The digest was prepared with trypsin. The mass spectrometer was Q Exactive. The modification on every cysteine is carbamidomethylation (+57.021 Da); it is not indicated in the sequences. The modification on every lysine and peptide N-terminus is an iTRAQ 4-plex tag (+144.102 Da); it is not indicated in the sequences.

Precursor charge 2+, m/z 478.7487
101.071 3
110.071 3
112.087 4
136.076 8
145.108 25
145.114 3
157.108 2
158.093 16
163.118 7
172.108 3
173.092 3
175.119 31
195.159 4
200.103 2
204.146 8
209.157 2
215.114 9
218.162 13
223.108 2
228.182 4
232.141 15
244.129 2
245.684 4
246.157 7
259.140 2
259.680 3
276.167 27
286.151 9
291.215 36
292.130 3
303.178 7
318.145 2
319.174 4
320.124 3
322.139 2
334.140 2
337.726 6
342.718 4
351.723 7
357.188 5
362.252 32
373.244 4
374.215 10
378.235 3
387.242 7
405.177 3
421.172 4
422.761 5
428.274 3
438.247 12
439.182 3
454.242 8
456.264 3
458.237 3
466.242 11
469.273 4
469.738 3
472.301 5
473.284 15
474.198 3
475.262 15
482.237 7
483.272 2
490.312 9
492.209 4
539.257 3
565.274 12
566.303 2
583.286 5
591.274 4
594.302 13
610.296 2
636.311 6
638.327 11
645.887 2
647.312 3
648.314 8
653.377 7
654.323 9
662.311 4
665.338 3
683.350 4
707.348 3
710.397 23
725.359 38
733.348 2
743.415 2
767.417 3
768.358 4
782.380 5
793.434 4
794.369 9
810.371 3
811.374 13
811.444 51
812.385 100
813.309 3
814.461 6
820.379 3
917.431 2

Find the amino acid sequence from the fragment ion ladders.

Precursor m/z 478.7487, charge 2+, neutral mass 955.483 Da.

y ions: C-terminus first, starting mass water plus a proton (19.018):
y1 175.119: +156.101 = R
y 303.178: +128.059 = a gap that could be Q, or A + G
y 374.215: +71.037 = A
y 475.262: +101.047 = T
y 638.327: +163.065 = Y
Remainder from the last y ion to MH+: 318.16 = maybe S + S, after taking off the terminal +144.10

b series, N-terminal residue first, counted from a proton (1.007):
b1 232.141: +231.134 = S with the terminal +144.10
b2 319.174: +87.033 = S
b3 482.237: +163.063 = Y
b4 583.286: +101.049 = T
b5 654.323: +71.037 = A
b6 725.359: +71.036 = A
b7 782.380: +57.021 = G
Final b -> MH+ less water: 156.10 = R

The peptide that matches is SSYTAAGR, with a calculated mass of 955.484 Da.

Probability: 0.99
Marked peaks: imm(R-NH3) (112.087) | imm(Y) (136.076) | intact tag (145.108) | y1-H2O (157.108) | y1-NH3 (158.093) | y1 (175.119) | int AAG (200.103) | a1 (204.146) | y2-NH3 (215.114) | b1 (232.141) | int TAA (244.129) | y3-NH3 (286.151) | y3 (303.178) | b2 (319.174) | y4-NH3 (357.188) | y4 (374.215) | a3 (454.242) | y5-NH3 (458.237) | y5 (475.262) | b3 (482.237) | b4-H2O (565.274) | b4 (583.286) | b5-H2O (636.311) | y6 (638.327) | b5 (654.323) | b6-H2O (707.348) | b6 (725.359) | b7 (782.380)